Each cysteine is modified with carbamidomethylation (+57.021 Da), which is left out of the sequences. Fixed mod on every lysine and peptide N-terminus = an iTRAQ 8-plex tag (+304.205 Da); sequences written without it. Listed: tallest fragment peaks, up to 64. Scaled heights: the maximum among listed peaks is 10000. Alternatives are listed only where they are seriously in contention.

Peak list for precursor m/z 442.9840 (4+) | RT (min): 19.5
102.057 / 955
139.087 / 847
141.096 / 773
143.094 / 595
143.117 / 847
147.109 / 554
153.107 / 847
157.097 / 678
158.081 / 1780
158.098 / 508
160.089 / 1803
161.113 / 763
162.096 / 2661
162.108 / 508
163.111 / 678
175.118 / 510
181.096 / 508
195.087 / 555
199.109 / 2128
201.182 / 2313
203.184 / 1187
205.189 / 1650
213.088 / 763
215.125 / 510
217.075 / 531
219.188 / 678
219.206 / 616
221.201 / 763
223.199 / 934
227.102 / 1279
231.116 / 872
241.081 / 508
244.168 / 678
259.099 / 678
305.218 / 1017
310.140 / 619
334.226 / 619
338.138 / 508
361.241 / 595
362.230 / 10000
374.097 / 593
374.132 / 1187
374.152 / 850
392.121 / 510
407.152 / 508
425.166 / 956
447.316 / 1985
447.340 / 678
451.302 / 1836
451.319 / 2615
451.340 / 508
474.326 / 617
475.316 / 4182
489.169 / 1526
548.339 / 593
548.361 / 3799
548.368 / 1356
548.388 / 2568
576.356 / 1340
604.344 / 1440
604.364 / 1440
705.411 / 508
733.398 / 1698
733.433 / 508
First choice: GLEEPEM(+15.99)DPK
Chance of being right: 99%
Mods: oxidation on M7 | Monoisotopic mass: 1767.9174 Da | Precursor mass error: -5.9 ppm | Matched intensity: 31% | Bond coverage: 6 of 9 | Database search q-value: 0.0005 | Organism: Felis catus | Measured neutral mass: 1767.907 Da | Stretches of unproven order: P5-D8
What each peak is: 362.23 = b1 | 447.32 = a2 | 451.32 = y1 | 475.32 = b2 | 548.37 = y2 | 576.36 = a3 | 604.36 = b3 | 733.40 = b4

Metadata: Sample source (organism): Felis catus. Sample conditions: time: 7 days post-infection. Digestion protease: trypsin. Instrument | TripleTOF 5600.